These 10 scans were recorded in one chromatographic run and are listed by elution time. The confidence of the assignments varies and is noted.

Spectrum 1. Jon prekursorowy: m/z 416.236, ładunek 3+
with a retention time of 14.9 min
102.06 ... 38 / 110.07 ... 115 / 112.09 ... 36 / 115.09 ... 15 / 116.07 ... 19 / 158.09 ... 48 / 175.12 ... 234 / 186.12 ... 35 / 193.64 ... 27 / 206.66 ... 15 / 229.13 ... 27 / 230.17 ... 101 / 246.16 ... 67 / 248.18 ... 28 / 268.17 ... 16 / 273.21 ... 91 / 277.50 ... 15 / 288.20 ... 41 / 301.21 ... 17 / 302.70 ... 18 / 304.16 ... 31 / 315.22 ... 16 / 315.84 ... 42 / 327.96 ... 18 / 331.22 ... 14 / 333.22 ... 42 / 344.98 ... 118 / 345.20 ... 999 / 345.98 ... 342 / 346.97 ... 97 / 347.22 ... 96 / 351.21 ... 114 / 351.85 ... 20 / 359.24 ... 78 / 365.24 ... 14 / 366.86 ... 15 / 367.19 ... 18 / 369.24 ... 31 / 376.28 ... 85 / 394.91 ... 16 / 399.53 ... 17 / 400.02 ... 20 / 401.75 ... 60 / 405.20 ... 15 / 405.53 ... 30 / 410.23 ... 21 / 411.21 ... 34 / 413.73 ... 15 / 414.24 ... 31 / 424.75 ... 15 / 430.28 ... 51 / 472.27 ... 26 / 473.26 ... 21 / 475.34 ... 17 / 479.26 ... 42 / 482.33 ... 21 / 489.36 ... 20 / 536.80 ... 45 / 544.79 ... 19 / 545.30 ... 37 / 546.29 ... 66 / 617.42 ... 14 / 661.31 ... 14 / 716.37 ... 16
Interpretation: [TMT6plex]-RLSDEIER
ID confidence: 70%
Runners-up: n/a
Matched peaks:
y1: 175.12
y2: 304.16
y4: 546.29
y5: 661.31
b1²⁺: 193.64
b4²⁺: 351.21
b6²⁺: 472.27
b7²⁺: 536.80
y1-NH3: 158.09
b2-NH3: 482.33
parent-H2O³⁺: 410.23
immonium E: 102.06
immonium R-NH3: 112.09
cleaved tag: 230.17

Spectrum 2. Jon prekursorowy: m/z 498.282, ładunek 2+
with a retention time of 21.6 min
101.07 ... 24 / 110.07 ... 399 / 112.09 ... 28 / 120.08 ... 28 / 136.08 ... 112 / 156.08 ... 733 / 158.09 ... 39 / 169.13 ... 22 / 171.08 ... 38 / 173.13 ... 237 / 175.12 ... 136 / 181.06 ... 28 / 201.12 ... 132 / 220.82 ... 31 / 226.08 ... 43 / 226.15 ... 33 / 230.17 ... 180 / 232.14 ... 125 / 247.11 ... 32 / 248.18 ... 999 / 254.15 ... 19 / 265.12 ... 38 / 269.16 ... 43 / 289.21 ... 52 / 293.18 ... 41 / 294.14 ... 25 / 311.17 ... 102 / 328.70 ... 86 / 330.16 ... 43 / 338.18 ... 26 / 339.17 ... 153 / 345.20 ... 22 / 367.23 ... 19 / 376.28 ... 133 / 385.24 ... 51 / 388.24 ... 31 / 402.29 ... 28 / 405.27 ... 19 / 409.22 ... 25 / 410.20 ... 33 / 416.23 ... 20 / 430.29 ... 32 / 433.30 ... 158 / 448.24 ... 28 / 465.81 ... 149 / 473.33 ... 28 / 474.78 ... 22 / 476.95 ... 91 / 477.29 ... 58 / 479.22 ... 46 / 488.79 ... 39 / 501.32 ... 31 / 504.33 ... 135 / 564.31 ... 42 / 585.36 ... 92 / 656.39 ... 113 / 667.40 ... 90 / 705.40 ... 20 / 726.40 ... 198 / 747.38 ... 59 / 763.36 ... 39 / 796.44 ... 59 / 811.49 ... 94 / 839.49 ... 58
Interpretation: no peptide assigned

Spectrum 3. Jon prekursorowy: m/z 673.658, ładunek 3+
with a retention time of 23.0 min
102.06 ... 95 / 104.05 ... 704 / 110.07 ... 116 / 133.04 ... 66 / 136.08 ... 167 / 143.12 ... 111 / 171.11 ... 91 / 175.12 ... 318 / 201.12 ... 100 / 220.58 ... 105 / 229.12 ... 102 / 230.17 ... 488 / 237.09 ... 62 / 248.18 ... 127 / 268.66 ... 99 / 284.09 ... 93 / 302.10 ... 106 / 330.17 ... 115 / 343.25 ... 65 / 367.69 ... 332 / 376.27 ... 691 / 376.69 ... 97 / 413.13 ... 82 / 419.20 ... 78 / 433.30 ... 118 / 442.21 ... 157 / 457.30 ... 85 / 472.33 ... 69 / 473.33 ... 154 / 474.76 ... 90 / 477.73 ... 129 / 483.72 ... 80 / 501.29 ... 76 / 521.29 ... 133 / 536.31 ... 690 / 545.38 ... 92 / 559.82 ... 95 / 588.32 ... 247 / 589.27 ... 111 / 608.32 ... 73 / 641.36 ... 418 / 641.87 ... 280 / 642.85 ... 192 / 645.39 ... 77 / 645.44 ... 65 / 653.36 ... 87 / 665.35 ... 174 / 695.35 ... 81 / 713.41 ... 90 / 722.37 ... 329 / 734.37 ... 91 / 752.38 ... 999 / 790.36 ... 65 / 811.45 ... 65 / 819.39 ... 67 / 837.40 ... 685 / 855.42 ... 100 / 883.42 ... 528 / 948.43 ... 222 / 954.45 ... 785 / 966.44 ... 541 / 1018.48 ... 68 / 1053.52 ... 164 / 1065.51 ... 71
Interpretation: unidentified

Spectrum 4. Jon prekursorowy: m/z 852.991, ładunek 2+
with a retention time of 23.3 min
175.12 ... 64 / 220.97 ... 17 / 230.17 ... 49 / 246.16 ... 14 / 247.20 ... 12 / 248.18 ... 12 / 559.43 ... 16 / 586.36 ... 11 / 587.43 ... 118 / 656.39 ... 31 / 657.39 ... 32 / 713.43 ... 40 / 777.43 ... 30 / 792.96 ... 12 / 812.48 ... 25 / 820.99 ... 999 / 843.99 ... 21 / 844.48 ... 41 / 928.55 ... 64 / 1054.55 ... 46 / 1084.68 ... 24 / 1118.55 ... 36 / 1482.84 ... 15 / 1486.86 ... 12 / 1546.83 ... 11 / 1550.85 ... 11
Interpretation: [TMT6plex]-K[TMT6plex]PEDAIM[Oxidation]TAVR
ID confidence: 70%
Runners-up: n/a
Matched peaks:
y1: 175.12
y7: 777.43
y10: 1118.55
b1: 587.43
b4: 928.55
y7-CH4SO: 713.43
y10-CH4SO: 1054.55
a1: 559.43
parent-CH4SO²⁺: 820.99
parent-H2O²⁺: 843.99
parent-NH3²⁺: 844.48
cleaved tag: 230.17

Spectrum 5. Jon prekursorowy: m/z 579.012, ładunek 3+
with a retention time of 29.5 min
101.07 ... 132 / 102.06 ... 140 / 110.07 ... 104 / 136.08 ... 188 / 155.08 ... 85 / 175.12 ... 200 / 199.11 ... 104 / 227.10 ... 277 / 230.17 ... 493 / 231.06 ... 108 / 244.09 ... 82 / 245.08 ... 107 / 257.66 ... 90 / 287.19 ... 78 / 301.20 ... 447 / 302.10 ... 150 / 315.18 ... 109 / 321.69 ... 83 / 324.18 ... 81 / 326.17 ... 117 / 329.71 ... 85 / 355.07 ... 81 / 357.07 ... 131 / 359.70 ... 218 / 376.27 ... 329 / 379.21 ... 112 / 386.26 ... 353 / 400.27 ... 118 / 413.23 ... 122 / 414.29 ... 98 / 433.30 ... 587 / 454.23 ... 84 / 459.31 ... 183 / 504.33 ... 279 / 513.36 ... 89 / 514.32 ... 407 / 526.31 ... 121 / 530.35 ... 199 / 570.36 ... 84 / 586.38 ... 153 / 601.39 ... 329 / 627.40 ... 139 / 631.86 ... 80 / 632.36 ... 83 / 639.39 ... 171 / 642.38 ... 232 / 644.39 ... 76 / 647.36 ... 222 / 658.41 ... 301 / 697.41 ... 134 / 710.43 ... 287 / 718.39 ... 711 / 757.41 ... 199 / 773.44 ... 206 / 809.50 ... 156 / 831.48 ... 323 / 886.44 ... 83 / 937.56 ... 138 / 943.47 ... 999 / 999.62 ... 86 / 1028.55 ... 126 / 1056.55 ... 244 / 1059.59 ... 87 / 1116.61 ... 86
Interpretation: none found

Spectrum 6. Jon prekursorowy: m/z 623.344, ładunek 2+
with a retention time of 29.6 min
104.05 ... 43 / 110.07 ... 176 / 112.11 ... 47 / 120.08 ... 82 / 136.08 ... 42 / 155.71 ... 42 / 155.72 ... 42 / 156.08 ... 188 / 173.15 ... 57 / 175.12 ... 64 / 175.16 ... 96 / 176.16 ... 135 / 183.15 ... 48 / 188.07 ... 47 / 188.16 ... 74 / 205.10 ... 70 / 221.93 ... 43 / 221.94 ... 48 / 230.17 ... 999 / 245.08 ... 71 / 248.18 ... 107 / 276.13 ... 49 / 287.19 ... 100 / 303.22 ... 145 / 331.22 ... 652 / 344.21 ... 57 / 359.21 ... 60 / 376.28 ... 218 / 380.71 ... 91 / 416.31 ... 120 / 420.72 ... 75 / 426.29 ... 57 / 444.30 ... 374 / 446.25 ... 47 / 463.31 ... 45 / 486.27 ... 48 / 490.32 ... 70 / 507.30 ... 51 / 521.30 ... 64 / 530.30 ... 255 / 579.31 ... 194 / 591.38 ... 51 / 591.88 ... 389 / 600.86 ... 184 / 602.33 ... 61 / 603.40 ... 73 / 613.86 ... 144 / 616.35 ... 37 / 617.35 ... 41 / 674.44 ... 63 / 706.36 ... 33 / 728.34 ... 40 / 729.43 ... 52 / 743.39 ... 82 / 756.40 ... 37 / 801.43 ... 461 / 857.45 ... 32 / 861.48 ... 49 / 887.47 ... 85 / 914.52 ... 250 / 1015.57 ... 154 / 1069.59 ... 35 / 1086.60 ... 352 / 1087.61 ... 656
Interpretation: unidentified

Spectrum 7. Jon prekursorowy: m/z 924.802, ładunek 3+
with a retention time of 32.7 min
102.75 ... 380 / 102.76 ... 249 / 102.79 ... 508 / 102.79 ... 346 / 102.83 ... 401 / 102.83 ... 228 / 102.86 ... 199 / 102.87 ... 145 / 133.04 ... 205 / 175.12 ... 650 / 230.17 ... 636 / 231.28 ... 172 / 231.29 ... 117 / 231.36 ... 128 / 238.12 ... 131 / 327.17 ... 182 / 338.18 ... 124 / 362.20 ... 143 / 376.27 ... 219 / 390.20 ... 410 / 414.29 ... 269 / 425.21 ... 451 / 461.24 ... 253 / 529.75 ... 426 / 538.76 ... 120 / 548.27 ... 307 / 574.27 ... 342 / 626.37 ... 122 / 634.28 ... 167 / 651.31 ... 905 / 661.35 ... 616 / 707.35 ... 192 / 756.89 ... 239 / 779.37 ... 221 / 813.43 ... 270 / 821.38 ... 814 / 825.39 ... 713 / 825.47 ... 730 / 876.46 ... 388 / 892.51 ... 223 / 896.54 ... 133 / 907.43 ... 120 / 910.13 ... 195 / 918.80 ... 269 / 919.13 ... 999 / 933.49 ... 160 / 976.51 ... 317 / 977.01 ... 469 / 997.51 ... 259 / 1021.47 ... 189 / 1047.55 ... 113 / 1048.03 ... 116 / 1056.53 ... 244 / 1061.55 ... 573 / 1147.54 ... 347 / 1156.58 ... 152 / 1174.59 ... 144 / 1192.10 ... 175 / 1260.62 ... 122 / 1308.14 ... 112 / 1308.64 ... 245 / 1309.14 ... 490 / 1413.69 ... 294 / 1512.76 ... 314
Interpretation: unassigned

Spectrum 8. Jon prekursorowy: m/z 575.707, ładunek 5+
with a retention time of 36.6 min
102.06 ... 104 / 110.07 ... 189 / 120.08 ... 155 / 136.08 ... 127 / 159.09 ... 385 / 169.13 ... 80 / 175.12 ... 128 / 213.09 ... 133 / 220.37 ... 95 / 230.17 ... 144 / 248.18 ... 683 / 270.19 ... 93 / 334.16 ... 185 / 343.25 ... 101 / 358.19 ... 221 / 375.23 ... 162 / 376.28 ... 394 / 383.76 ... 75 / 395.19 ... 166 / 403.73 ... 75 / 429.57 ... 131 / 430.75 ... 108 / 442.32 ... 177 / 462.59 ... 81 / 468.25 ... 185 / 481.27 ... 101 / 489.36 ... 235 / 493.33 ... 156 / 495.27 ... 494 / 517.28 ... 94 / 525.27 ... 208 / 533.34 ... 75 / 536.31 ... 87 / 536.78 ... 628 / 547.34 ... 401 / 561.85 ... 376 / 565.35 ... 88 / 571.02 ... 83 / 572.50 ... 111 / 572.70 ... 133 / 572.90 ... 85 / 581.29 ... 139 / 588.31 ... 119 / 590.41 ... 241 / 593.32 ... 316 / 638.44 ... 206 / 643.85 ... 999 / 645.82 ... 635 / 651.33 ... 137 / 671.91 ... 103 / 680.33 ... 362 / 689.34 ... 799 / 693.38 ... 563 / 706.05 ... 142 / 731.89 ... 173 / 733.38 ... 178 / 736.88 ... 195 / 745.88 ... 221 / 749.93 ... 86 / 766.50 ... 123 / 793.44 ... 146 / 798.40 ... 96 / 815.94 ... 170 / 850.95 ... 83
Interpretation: no peptide assigned

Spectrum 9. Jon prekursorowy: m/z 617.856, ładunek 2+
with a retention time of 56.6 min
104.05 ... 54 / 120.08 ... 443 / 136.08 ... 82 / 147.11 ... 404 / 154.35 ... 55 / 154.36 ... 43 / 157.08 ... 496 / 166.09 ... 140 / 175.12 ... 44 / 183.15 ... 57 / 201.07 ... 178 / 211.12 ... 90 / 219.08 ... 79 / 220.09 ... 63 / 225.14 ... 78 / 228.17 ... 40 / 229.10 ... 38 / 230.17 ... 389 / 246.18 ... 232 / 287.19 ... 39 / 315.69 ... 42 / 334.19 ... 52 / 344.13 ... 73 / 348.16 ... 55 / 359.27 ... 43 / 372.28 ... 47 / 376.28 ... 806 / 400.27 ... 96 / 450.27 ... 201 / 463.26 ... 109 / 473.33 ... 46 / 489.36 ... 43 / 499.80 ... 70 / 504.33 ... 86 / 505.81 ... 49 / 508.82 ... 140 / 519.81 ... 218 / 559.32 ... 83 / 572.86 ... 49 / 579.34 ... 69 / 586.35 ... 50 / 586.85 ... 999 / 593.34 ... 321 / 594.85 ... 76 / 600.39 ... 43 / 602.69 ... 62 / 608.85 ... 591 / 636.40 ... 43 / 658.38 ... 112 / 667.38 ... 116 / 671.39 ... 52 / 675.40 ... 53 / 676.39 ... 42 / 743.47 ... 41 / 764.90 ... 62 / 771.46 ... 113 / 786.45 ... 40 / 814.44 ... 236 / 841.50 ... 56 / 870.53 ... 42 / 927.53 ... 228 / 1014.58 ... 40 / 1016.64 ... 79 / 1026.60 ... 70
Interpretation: none found

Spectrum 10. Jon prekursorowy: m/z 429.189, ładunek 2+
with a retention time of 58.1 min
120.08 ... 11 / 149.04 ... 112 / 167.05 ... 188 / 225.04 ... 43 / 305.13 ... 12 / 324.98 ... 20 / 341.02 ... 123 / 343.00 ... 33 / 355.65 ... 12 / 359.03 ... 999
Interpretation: unassigned

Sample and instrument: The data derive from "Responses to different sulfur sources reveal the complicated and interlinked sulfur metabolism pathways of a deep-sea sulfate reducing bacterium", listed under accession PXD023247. organism=Oceanidesulfovibrio marinus. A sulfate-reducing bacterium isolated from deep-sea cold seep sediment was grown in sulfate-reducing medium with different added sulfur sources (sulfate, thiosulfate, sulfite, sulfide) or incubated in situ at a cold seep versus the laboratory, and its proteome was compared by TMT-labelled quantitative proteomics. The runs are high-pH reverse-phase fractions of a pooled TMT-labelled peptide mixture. Sample conditions: run type: fraction series; strain: CS1; material: cells. Peptides were generated by digestion with trypsin. MS2 spectra: HCD, acquired on Q Exactive Plus.